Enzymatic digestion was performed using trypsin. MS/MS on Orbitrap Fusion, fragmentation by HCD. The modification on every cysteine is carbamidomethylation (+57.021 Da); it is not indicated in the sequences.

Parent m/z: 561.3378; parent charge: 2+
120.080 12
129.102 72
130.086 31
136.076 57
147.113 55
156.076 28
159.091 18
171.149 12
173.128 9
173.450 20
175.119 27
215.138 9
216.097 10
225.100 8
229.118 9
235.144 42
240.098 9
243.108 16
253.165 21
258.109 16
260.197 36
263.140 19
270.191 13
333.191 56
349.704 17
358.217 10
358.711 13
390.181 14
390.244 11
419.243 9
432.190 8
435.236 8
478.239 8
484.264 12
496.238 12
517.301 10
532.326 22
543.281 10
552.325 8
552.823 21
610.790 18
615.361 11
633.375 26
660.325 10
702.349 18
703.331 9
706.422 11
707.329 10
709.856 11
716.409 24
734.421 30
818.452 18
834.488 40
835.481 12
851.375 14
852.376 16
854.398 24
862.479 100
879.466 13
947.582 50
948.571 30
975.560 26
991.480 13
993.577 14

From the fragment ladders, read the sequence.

The precursor ion at m/z 561.3378 carries charge 2+, so its neutral mass is 1120.661 Da.

b series, read from the N-terminus, starting from a proton (1.007):
b? 419.243: +418.236 = an unassigned stretch
b? 532.326: +113.083 = L/I
b? 633.375: +101.049 = T
b? 734.421: +101.046 = T
b? 862.479: +128.058 = Q
b? 975.560: +113.081 = L/I
What remains between the final b ion and the whole peptide (MH+, less water)? 128.10 = K

Putting the steps together: [gap 418.236]LTTQLK. This is not a full sequence. L is written for L/I.

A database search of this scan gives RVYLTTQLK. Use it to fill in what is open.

418.236 Da is RVY, whose residues add up to 418.233.
Its calculated mass is 1120.660 Da, and the precursor gives 1120.661.

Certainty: 0.99
Annotated peaks: 147.11 y1, 260.20 y2, 419.24 b3, 532.33 b4, 633.38 b5, 734.42 b6, 862.48 b7, 975.56 b8, 129.10 y1-H2O, 130.09 y1-NH3, 615.36 b5-H2O, 716.41 b6-H2O, 358.71 b6-H2O^2, 706.42 a6, 834.49 a7, 552.33 precursor-H2O^2, 552.82 precursor-NH3^2, 136.08 Y immonium